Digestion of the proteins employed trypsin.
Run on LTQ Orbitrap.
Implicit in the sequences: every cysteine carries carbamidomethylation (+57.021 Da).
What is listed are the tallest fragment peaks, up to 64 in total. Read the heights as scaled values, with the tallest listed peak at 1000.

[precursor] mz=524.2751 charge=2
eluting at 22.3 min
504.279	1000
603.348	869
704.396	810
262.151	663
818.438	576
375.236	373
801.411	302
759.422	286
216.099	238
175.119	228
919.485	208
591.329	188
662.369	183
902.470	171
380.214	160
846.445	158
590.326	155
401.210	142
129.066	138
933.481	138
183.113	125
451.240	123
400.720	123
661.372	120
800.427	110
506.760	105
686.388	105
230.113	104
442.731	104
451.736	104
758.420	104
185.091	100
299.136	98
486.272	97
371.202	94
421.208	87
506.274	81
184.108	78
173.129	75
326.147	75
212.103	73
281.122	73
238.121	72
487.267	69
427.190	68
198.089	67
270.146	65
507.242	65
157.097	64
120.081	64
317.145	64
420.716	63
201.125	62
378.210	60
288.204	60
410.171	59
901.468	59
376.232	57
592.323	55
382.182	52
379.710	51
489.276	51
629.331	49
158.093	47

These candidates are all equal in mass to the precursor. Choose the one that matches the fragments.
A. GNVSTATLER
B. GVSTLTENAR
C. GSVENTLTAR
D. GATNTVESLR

Option: D; peptide: GATNTVESLR.

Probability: 99%
Peak identities:
129.066 → b2
158.093 → y1-NH3
173.129 → int(TV-CO)
175.119 → y1
183.113 → int(TV-H2O)
198.089 → int(TN-H2O)
201.125 → int(TV)
212.103 → b3-H2O
216.099 → int(TN)
230.113 → b3
288.204 → y2
299.136 → int(TNT-H2O)
317.145 → int(TNT)
326.147 → b4-H2O
375.236 → y3
400.720 → y7-H2O²⁺
401.210 → y7-NH3²⁺
427.190 → b5-H2O
451.240 → y8-H2O²⁺
451.736 → y8-NH3²⁺
486.272 → y4-H2O
504.279 → y4
603.348 → y5
686.388 → y6-H2O
704.396 → y6
800.427 → y7-H2O
801.411 → y7-NH3
818.438 → y7
901.468 → y8-H2O
919.485 → y8